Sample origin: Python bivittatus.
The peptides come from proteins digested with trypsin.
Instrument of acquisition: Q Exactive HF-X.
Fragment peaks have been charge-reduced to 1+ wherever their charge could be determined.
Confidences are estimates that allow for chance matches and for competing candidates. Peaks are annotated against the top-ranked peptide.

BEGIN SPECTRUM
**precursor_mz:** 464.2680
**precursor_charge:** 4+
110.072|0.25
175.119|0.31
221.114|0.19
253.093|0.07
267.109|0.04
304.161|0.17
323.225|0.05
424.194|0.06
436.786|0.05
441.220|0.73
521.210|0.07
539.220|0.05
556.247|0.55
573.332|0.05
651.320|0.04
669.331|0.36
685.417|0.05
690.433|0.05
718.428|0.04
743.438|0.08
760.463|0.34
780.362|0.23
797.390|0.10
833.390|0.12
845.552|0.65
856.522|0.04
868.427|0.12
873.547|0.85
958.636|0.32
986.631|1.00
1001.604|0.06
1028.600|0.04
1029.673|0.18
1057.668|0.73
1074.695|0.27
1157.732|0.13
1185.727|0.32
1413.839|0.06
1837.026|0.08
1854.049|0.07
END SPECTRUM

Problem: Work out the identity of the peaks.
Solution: 175.119 y1; 304.161 y2; 441.220 y3; 221.114 y3^2+; 556.247 y4; 669.331 y5; 797.390 y6; 868.427 y7; 760.463 b4; 873.547 b5; 986.631 b6; 1057.668 b7; 1185.727 b8; 1413.839 b10; 424.194 y3-NH3; 539.220 y4-NH3; 651.320 y5-H2O; 780.362 y6-NH3; 573.332 b2-NH3; 743.438 b4-NH3; 856.522 b5-NH3; 845.552 a5; 958.636 a6; 1029.673 a7; 1157.732 a8; 1854.049 parent; 253.093 int DH; 267.109 int HE; 110.072 Imm-H

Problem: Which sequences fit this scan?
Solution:
1. (+304.21)-RELGILAQLDHER	99%

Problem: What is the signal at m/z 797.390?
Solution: Peak at m/z 797.390, assigned y6: the last 6 residues (QLDHER), charge 1+.